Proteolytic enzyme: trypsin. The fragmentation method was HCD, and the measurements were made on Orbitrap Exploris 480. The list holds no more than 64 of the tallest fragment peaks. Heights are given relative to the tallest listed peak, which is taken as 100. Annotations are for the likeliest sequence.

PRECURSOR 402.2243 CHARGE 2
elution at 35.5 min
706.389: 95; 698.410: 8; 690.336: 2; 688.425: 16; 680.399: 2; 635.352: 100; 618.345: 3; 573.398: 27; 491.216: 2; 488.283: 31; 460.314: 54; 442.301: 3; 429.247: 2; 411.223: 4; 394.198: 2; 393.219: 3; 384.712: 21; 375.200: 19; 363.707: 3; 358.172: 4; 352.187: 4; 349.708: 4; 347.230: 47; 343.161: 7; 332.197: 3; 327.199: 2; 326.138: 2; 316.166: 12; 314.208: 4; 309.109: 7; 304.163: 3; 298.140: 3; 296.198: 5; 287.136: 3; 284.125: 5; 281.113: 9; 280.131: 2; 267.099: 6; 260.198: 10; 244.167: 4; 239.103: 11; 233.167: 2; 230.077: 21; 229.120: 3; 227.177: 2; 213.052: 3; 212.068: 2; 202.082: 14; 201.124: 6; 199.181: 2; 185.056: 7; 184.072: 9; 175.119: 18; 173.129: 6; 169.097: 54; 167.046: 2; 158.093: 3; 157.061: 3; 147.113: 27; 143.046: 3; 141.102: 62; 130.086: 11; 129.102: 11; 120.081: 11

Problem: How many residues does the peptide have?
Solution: It contains 7 residues.

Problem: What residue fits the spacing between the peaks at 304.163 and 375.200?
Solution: The separation is 71.037, consistent with alanine (A) at residue mass 71.037.

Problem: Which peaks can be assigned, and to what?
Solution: 120.081 is Imm-F, 141.102 is a2, 158.093 is y1-NH3, 169.097 is b2, 175.119 is y1, 287.136 is y2-NH3, 304.163 is y2, 316.166 is b3, 332.197 is internal-AFL, 358.172 is y3-NH3, 375.200 is y3, 393.219 is prec-H2O²⁺, 429.247 is b4, 488.283 is y4, 635.352 is y5, 706.389 is y6

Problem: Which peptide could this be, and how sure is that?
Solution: PAFLAER
ID confidence: 0.99